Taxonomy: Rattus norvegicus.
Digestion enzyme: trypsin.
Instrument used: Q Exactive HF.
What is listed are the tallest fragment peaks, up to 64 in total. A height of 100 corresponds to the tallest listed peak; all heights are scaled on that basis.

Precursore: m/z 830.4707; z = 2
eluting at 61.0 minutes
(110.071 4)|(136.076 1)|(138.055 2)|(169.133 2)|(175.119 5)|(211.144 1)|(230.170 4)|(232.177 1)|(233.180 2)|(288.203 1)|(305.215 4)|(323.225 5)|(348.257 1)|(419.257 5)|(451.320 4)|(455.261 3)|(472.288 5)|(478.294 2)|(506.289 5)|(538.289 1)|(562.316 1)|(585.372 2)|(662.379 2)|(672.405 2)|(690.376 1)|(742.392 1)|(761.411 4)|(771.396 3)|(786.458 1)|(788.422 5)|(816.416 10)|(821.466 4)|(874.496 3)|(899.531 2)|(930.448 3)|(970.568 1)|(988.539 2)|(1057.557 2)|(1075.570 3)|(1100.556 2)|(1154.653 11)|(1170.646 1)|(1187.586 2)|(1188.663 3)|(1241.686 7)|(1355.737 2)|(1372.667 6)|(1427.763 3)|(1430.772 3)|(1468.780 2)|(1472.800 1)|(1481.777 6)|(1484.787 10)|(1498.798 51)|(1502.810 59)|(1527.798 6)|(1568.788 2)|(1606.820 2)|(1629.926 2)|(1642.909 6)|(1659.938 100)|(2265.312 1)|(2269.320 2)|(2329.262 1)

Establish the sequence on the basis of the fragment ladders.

Precursor neutral mass is 1658.927 Da (m/z 830.4707, charge state 2+).

y series, read from the C-terminus, starting from water plus a proton (19.018):
y1 175.119: +156.101 = R
y? 472.288: +297.169 = an unassigned stretch
y? 585.372: +113.084 = L/I
y? 672.405: +87.033 = S
y? 899.531: +227.126 = a gap (could be A + R, or L/I + N, or Q + V, in either order)
y? 970.568: +71.037 = A
y? 1154.653: +184.085 = a gap (could be P + S, in either order)
y? 1241.686: +87.033 = S
Beyond the last y ion, up to the whole peptide (MH+): 418.25 = N with the terminal +304.21

Start at 1.007 (a proton) and follow the b series from the N-terminus:
b1 419.257: +418.250 = N with the terminal +304.21
b2 506.289: +87.032 = S
b4 690.376: +184.087 = a gap (could be P + S, in either order)
b5 761.411: +71.035 = A
b6 874.496: +113.085 = L/I
b7 988.539: +114.043 = N
b8 1075.570: +87.031 = S
b9 1188.663: +113.093 = L/I

Result: (tmtpro)-NS[gap 184.087]ALNSL[gap 297.169]R, incomplete where a mass is shown. L stands for leucine or isoleucine, which have the same mass.

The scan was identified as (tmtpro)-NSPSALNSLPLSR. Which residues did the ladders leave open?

- PS: calculated 184.085, observed 184.087
- PLS: calculated 297.169, observed 297.169
The whole peptide comes to 1658.928 Da, against 1658.927 measured.

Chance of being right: 0.99
Assignments:
1659.938,parent
1154.653,y11
1241.686,y12
472.288,y4
419.257,b1
175.119,y1
506.289,b2
305.215,cleaved tag
761.411,b5
821.466,parent-H2O++
455.261,y4-NH3
1188.663,b9
1075.570,b8
874.496,b6
1057.557,b8-H2O
988.539,b7
662.379,a4
899.531,y8
478.294,a2
672.405,y6
585.372,y5
970.568,y9
690.376,b4
1170.646,b9-H2O